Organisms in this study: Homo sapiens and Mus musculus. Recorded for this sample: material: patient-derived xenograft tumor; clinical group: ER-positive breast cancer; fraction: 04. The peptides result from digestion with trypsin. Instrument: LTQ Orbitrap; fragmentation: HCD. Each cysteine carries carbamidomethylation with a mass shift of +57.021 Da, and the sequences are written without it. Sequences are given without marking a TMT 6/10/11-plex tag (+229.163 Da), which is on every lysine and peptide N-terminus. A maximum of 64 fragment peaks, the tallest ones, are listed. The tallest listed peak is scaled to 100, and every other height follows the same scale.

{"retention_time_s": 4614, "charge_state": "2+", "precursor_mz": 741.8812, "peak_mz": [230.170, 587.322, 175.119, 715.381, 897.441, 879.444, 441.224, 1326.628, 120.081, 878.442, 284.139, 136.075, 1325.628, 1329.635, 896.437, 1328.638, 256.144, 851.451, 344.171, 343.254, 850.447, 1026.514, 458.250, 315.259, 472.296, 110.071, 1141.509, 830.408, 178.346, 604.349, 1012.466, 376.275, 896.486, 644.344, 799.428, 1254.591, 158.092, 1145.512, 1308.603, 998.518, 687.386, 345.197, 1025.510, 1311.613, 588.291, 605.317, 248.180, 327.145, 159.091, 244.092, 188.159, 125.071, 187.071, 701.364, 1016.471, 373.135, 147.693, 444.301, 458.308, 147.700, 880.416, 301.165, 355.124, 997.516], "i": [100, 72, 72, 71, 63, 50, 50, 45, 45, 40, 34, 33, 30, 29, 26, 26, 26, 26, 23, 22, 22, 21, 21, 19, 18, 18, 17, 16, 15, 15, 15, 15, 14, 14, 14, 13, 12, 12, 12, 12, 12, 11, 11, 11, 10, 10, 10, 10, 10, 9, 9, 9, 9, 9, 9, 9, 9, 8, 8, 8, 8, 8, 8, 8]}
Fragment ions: 175.119 [y1], 458.250 [y3], 605.317 [y4], 896.437 [y6], 343.254 [b1], 472.296 [b2], 587.322 [b3], 715.381 [b4], 878.442 [b5], 1025.510 [b6], 158.092 [y1-NH3], 344.171 [y2-NH3], 441.224 [y3-NH3], 588.291 [y4-NH3], 315.259 [a1], 444.301 [a2], 687.386 [a4], 850.447 [a5], 997.516 [a6], 244.092 [int(DQ)], 256.144 [int(PW-CO)], 284.139 [int(PW)], 355.124 [int(EDQ-H2O)], 373.135 [int(EDQ)], 120.081 [immonium F], 136.075 [immonium Y], 159.091 [immonium W], 230.170 [intact tag]
Shortlist: {"LEDQYFPWR": "99%"}
Monoisotopic mass: 1481.7506 Da
Error: -1.9 ppm
Intensity explained: 56%
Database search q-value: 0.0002
Observed mass: 1481.748 Da